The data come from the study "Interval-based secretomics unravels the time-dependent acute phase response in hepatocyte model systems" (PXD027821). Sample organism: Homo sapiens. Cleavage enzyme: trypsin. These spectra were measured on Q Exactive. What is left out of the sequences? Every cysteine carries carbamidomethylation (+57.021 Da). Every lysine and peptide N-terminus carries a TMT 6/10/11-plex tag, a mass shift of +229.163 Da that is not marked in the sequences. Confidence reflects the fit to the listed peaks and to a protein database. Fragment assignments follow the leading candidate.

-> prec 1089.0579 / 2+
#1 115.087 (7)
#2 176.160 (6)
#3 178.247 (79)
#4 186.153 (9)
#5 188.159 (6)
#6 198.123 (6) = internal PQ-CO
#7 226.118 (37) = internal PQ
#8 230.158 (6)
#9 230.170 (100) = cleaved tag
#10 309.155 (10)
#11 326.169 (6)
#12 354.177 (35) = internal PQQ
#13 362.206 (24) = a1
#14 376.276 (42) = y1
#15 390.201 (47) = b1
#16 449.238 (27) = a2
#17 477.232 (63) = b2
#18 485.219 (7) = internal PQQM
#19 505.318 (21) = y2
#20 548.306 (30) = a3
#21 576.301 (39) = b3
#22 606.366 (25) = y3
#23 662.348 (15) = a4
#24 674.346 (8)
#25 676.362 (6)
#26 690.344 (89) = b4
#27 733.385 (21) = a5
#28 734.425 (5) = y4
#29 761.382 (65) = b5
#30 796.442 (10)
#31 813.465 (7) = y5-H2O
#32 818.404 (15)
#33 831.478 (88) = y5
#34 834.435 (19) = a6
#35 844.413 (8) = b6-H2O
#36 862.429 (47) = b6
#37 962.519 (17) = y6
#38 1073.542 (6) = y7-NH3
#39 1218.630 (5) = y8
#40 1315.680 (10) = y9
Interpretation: CSVNATPQQMPQTEK
Confidence in the match: 99%
PTMs: only the fixed ones
Chemical formula: C85[13C]8H155N23[15N]2O30S2
Mass error: -0.4 ppm
Backbone bonds with an ion: 13 of 14
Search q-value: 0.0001
Protein match: Presequence protease, mitochondrial (PITRM1, Q5JRX3)